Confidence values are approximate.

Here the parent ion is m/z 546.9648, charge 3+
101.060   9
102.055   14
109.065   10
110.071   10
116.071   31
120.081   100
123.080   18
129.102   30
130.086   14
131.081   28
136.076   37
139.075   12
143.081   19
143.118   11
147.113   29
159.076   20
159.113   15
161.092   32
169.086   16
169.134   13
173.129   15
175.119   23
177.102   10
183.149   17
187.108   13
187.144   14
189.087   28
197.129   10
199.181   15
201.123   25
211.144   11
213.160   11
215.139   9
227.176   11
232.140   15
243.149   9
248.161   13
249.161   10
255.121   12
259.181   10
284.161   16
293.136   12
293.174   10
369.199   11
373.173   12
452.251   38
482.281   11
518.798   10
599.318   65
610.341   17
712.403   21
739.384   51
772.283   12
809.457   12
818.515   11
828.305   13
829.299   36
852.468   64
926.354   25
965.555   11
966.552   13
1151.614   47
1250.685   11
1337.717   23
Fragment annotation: y1 +R (175.119) | y2 +G (232.140) | y3 +H (369.199) | y4 +L (482.281) | y5 +Q (610.341) | y6 +E (739.384) | y7 +I (852.468) | y8 +I (965.555) | y9++ +A (518.798) | y10 +D (1151.614) | y11 +V (1250.685) | y12 +S (1337.717) | b2 +ST (189.087) | b3-H2O (284.161) | a2 (161.092) | internal SVDA (373.173) | imm. E (102.055) | imm. H (110.071) | y8 isotope (966.552)
Call: STLSVDAIIEQLHGR
Estimated probability: 0.99
Mods: none
Intensity explained: 32%
Bonds covered: 13 of 14
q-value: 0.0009
Order not fixed by the main ion series: S1-T2

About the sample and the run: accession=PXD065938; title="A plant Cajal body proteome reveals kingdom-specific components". The sample material stems from Nicotiana benthamiana. The sample: material: leaf nuclear fractions and isolated Cajal bodies; extract: fluorescence-activated sorted nuclei and particles, crosslink reversed; method: label-free, Orbitrap Exploris 480, top20 HCD; pooled peak list. Enzyme used for proteolysis: trypsin. These are deconvoluted peaks, so an ion of higher charge, the precursor included, can appear at its 1+ m/z.